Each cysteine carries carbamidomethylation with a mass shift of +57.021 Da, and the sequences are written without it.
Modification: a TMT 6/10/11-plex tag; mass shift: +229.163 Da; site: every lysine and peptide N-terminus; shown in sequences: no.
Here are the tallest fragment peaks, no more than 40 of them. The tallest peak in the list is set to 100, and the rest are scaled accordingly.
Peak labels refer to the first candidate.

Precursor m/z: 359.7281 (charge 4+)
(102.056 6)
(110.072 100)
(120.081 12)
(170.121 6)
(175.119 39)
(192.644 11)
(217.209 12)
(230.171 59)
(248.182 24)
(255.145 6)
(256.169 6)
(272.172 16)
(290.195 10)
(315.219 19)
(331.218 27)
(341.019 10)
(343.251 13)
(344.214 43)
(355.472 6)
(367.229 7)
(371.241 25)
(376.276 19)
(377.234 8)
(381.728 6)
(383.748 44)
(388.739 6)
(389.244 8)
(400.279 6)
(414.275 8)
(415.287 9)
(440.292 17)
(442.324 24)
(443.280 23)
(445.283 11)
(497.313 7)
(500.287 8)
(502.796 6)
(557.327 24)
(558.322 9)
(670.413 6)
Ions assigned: y1 +R at 175.119, y2 +P at 272.172, y3²⁺ +K at 315.219, y4²⁺ +H at 383.748, y4³⁺ at 256.169, y5²⁺ +L at 440.292, y6²⁺ +N at 497.313, b1 +N at 344.214, b2 +V at 443.280, b3 +N at 557.327, b4 +L at 670.413, y2-NH3 at 255.145, a2 at 415.287, precursor-NH3⁴⁺ at 355.472, Imm-H at 110.072, tag ion at 230.171
What it could be:
- NVNLHKPR - 99%
Modifications: only the fixed ones
Elemental formula: C58[13C]8H112N18[15N]2O15
Mass error: +0.5 ppm
Explained intensity: 60%
Bonds covered: 7 of 7
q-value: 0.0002
From protein: Peroxisomal ATPase PEX1 (Pex1, D3ZZB2)
Location: 828-835
Taxon: Rattus norvegicus

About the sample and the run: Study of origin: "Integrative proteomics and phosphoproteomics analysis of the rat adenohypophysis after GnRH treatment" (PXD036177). The sample is from Rattus norvegicus. Adenohypophysis lysed in 8 M urea, reduced, alkylated, trypsin digested, TMT labelled, high-pH reverse-phase fractionated, IMAC phosphopeptide enrichment; EASY-nLC 1200 nanoLC coupled to Q Exactive HF-X, DDA, MaxQuant. The sample: material: adenohypophysis; multiplexed conditions: negative control and GnRH (gonadorelin) treated. The digest was prepared with trypsin. The spectra were recorded with HCD fragmentation.